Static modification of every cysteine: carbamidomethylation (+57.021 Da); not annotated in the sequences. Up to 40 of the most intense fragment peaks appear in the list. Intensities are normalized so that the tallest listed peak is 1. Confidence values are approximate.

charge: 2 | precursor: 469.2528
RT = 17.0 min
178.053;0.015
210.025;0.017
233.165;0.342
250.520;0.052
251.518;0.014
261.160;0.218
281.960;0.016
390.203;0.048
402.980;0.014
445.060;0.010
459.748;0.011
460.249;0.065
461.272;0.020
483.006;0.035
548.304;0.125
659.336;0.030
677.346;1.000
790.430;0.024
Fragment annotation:
461.272	y4
548.304	y5 +S
677.346	y6 +E
790.430	y7 +I
261.160	b2 +FI
390.203	b3 +E
659.336	y6-H2O
233.165	a2
460.249	precursor-H2O++
Candidate: FIESSNIK
Match probability: 99%
Modifications: none | Molecular formula: C42H68N10O14 | Calculated mass: 936.4916 Da | Precursor mass error: -0.6 ppm | Explained intensity: 91% | Bond coverage: 4 of 7 | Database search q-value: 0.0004 | Source protein: Coenzyme A disulfide reductase (cdr, Q99VC0) | Precursor neutral mass: 936.491 Da

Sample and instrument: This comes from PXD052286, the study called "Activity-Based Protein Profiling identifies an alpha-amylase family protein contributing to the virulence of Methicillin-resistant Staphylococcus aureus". Taxonomy: Staphylococcus aureus. Proteolysis was carried out with trypsin. Data were collected with CID fragmentation on LTQ Orbitrap.